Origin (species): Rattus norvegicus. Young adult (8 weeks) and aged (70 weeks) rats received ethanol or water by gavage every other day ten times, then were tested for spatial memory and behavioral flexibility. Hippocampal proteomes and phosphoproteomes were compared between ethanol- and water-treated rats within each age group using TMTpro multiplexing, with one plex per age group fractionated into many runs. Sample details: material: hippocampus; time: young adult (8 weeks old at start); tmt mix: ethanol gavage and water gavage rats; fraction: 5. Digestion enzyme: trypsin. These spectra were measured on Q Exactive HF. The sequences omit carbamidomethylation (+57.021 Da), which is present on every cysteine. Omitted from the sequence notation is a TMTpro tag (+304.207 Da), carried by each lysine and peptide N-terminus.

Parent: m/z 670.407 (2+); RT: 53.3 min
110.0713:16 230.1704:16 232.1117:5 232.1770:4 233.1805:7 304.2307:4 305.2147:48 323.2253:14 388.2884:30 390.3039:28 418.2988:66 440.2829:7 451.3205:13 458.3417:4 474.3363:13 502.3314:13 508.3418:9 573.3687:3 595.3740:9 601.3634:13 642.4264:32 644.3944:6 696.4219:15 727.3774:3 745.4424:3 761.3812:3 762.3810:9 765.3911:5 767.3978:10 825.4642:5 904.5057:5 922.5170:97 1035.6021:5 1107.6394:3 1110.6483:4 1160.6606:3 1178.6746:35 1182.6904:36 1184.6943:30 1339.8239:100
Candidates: {"LPETSGK": "firm"}
Formula: C47[13C]14H104N10[15N]4O18; Theoretical neutral mass: 1338.8004 Da; Matched intensity: 42%; Bonds covered: 6 of 6; Precursor neutral mass: 1338.799 Da
Fragment annotation: 305.2147 (intact tag) | 390.3039 (a(1)) | 418.2988 (b(1)) | 451.3205 (y(1)) | 508.3418 (y(2)) | 595.3740 (y(3)) | 644.3944 (b(3)) | 696.4219 (y(4)) | 745.4424 (b(4)) | 825.4642 (y(5)) | 904.5057 (y(6)-H2O) | 922.5170 (y(6))